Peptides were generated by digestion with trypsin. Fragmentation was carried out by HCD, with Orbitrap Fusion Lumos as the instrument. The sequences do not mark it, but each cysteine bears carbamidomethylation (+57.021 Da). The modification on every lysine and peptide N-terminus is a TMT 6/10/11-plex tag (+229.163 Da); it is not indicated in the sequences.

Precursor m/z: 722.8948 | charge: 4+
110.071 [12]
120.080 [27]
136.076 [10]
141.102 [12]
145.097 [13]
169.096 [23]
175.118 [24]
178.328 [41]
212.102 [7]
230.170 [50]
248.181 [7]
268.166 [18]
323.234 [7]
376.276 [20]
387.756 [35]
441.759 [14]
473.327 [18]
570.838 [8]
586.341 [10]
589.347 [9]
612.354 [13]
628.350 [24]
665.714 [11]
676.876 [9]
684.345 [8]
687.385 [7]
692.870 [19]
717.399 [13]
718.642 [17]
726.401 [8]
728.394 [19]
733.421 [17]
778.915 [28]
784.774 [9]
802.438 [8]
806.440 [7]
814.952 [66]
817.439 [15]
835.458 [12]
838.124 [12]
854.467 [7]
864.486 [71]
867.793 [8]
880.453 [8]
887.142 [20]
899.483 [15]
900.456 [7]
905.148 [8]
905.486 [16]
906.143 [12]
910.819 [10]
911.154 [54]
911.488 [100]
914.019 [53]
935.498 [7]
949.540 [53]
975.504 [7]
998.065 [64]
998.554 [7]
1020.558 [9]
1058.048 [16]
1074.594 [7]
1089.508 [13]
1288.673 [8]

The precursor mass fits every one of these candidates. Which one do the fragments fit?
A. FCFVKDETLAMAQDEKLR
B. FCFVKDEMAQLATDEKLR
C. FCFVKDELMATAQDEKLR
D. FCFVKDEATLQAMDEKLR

Best fit: D
Matched b and y ions per candidate: 14 for A, 13 for B, 13 for C and 19 for D.

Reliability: very strong, 99%
Peak labels: 120.080 [imm. F] | 175.118 [y1] | 230.170 [tag ion] | 323.234 [y3++] | 387.756 [y4++] | 570.838 [b5++] | 628.350 [b6++] | 684.345 [b3] | 692.870 [b7++] | 717.399 [y10++] | 718.642 [p-NH3++++] | 728.394 [b8++] | 778.915 [b9++] | 784.774 [y16+++] | 817.439 [y12++] | 835.458 [b10++] | 838.124 [y17+++] | 867.793 [b16+++] | 899.483 [b11++] | 905.486 [b17+++] | 1020.558 [y6] | 1058.048 [b14++] | 1074.594 [y7-NH3]